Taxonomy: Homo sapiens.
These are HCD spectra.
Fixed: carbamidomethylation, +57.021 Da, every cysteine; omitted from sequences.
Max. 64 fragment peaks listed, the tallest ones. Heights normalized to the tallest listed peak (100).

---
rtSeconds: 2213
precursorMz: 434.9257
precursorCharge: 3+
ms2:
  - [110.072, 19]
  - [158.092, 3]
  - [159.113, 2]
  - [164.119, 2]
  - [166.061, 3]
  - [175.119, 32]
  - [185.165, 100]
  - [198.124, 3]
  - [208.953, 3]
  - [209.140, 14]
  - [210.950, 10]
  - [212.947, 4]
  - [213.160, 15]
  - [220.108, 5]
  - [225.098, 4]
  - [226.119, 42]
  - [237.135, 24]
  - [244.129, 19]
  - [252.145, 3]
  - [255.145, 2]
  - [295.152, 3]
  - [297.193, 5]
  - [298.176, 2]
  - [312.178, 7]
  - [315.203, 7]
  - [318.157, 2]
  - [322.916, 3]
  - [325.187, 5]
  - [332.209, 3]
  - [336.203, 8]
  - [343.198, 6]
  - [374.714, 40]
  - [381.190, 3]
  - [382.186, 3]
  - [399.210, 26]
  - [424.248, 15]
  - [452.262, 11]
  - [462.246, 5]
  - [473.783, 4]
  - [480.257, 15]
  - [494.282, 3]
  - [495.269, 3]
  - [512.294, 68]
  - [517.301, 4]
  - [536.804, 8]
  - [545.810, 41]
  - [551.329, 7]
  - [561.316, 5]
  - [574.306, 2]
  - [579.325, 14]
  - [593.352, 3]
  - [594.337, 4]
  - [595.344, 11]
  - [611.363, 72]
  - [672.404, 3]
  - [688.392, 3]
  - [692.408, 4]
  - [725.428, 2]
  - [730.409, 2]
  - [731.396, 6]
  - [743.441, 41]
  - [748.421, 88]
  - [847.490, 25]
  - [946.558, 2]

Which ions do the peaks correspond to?
y1+ = 175.119, y2+ = 312.178, y3+ = 399.210, y4+ = 512.294, y5+ = 611.363, y6+ = 748.421, y6++ = 374.714, y7+ = 847.490, y7++ = 424.248, y8+ = 946.558, y8++ = 473.783, y9++ = 517.301, y10++ = 545.810, y11++ = 595.344, b2+ = 213.160, b7+ = 692.408, y1-NH3+ = 158.092, y2-NH3+ = 295.152, y3-NH3+ = 382.186, y4-H2O+ = 494.282, y4-NH3+ = 495.269, y5-H2O+ = 593.352, y5-NH3+ = 594.337, y6-H2O+ = 730.409, y6-NH3+ = 731.396, y10-H2O++ = 536.804, a2+ = 185.165, internal VH-CO = 209.140, internal SH = 225.098, internal VGS-H2O = 226.119, internal VH = 237.135, internal VGS = 244.129, internal VVH = 336.203, internal VGSV = 343.198, imm H = 110.072

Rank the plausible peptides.
LVGSVVHVLSHR - 0.99

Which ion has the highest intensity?
The ion a2+ accounts for m/z 185.165: the first 2 residues (LV), charge 1+, minus CO.